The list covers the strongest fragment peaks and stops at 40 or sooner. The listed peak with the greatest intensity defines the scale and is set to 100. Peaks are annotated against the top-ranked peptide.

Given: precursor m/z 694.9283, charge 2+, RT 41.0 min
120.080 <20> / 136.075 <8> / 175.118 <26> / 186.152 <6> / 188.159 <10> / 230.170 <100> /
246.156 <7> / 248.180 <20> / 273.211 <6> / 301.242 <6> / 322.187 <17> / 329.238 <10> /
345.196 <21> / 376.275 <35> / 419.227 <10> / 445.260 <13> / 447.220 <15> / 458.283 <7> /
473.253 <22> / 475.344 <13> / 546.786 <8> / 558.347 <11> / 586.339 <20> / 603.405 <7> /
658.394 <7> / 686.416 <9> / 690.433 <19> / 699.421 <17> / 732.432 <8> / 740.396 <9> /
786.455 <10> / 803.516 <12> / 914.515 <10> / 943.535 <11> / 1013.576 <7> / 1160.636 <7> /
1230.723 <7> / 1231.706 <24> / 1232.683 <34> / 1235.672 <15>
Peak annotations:
cleaved tag: 230.17
y1+: 376.28
b2+: 473.25
b1+: 345.20
b3+: 586.34
y4+: 690.43
b4+: 699.42
y2+: 475.34
a2+: 445.26
y5+: 803.52
a3+: 558.35
b6+: 914.52
b5+: 786.46
precursor-NH3++: 686.42
b7+: 1013.58
y3+: 603.41
Interpretation: (tmt)-DQLLSQVK(tmt) (prob. 99%)
Formula: C56[13C]8H111N13[15N]2O18; Explained intensity: 52%; Bonds covered: 7 of 7; From protein: Golgin subfamily B member 1 (GOLGB1, Q14789)

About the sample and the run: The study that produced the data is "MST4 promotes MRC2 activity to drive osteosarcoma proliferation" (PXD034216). The sample material stems from Homo sapiens. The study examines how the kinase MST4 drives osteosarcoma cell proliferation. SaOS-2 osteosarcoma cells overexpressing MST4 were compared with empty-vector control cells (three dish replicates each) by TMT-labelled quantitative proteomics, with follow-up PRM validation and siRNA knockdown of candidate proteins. Conditions of this sample: strain: SaOS-2; material: osteosarcoma cells; tmt mix: MST4 overexpression and empty vector control, three replicates each. The protease here was trypsin. How were the spectra acquired? On Orbitrap Fusion, using HCD.